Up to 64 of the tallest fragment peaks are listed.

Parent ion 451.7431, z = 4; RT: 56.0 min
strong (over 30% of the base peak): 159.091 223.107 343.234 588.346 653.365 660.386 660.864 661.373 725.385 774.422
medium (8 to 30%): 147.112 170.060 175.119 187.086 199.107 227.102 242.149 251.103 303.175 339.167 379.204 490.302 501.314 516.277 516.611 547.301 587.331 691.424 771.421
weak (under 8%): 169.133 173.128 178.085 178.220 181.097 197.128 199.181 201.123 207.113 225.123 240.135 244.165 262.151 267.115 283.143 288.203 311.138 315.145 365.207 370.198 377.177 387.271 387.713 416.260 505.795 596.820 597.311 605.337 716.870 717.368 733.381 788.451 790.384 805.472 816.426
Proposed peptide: GSLPEFYYRPPRPPK 90%
Modified residues: none
Elemental formula: C86H126N22O21
Error: -1.9 ppm
Matched intensity: 17%
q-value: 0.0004
Precursor neutral mass: 1802.943 Da
Residues the ladder does not order: G1-L3, Y8-R9, P10-P13
Marked peaks:
ion	m/z
y1	147.112
y2	244.165
y6	691.424
y8^2	505.795
y9^2	587.331
y10^2	660.864
y11^2	725.385
y12^3	516.277
y11-NH3^2	716.870
b3-H2O	240.135
y12^3 iso1	516.611
y11-NH3^2 iso1	717.368

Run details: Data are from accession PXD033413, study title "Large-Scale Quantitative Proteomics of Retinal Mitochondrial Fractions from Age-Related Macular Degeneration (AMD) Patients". The origin of the sample is Homo sapiens. The sample: material: retinal pigment epithelium, organelle-enriched fraction; clinical group: no AMD (Minnesota Grading System stage 1). Enzymatic digestion was performed using trypsin. For these measurements the instrument was Orbitrap Fusion Lumos.